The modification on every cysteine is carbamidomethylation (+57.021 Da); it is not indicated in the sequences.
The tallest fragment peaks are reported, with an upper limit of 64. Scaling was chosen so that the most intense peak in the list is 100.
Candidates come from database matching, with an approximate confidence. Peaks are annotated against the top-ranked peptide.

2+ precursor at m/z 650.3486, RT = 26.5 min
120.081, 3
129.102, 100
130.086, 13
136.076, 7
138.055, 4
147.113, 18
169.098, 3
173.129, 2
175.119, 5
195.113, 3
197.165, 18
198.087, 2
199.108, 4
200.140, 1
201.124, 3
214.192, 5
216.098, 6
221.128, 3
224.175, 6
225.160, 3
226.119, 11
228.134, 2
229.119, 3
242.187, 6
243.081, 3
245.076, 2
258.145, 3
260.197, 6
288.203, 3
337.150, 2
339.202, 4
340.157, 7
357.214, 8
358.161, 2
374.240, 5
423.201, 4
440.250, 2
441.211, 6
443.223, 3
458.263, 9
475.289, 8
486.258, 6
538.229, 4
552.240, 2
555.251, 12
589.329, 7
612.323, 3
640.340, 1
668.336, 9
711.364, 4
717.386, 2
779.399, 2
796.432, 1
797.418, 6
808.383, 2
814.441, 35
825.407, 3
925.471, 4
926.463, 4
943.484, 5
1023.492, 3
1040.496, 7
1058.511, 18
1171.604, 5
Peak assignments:
y1 +K 147.113
y2 +I 260.197
y3 +N 374.240
y4 +T 475.289
y5 +N 589.329
y6 +Q 717.386
y7 +P 814.441
y8 +E 943.484
y9 +D 1058.511
y10 +I 1171.604
b2 +KI 242.187
b3 +D 357.214
b4 +E 486.258
b6 +PQ 711.364
b7 +N 825.407
b8 +T 926.463
b9 +N 1040.496
y1-H2O 129.102
y1-NH3 130.086
y4-NH3 458.263
y7-H2O 796.432
y7-NH3 797.418
y8-H2O 925.471
b2-H2O 224.175
b2-NH3 225.160
b3-H2O 339.202
b7-NH3 808.383
b9-NH3 1023.492
a2 214.192
internal NT-H2O 198.087
internal NI-CO 200.140
internal ID-CO 201.124
internal NT 216.098
internal PQ 226.119
internal NI 228.134
internal ID 229.119
internal DE 245.076
internal IDE 358.161
internal PQNT 441.211
internal NTNI 443.223
internal PQNTN 555.251
internal PQNTNI 668.336
Assignment: KIDEPQNTNIK
Estimated probability: 0.99
Mass error: -0.3 ppm; Matched intensity: 81%; Backbone bonds with an ion: 10 of 10; Protein: Leucine Rich Repeat domain protein (TDE_1660, Q73M50); Precursor neutral mass: 1298.683 Da; Order not shown by the fragments: none

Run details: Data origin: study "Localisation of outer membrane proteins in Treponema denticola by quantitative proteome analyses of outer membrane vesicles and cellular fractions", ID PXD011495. Source organism: Treponema denticola ATCC 35405. Conditions of this sample: strain: ATCC 35405. Protease for the digest: trypsin. For these measurements the instrument was Q Exactive.